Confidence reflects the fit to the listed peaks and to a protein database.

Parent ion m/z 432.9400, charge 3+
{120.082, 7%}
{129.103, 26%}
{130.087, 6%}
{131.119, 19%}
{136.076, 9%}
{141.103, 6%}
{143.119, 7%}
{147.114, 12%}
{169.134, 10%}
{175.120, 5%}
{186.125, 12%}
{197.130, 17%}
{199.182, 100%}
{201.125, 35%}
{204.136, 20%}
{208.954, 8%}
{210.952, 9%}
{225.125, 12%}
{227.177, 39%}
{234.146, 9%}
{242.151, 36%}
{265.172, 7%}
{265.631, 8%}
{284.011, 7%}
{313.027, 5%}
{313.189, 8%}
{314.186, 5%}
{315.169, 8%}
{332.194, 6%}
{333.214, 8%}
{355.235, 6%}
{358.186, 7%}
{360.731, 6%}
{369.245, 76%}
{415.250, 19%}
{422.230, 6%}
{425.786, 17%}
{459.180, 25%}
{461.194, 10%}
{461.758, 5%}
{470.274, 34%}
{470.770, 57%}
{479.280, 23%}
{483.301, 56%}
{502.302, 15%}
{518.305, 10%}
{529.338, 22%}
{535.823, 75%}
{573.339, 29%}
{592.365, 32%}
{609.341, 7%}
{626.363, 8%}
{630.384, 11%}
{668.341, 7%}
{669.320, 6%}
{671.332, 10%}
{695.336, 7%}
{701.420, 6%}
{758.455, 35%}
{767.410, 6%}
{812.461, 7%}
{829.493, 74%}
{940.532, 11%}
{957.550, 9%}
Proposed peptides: {"LLLQAGKAGLQGK": "very strong, 99%"}
Mods: none | Chemical formula: C58H105N17O16 | Monoisotopic mass: 1295.7925 Da | Error: +4.4 ppm | Explained intensity: 56% | Organism: Homo sapiens | Neutral mass: 1295.798 Da
Interpreted peaks: y1 +K 147.114 | y2 +G 204.136 | y3 +Q 332.194 | y5 +GL 502.302 | y6 +A 573.339 | y8 +GK 758.455 | y9 +A 829.493 | y9++ 415.250 | y10 +Q 957.550 | y10++ 479.280 | y11++ +L 535.823 | y12++ +L 592.365 | b2 +LL 227.177 | y1-H2O 129.103 | y1-NH3 130.087 | y2-H2O 186.125 | y3-H2O 314.186 | y3-NH3 315.169 | y9-NH3 812.461 | y10-NH3 940.532 | y10-NH3++ 470.770 | a2 199.182 | internal-LQ 242.151 | internal-LQA 313.189 | internal-LLQ 355.235

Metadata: The analysed material came from Homo sapiens. The protein sample was treated with trypsin for digestion. The peptide ions were fragmented by HCD.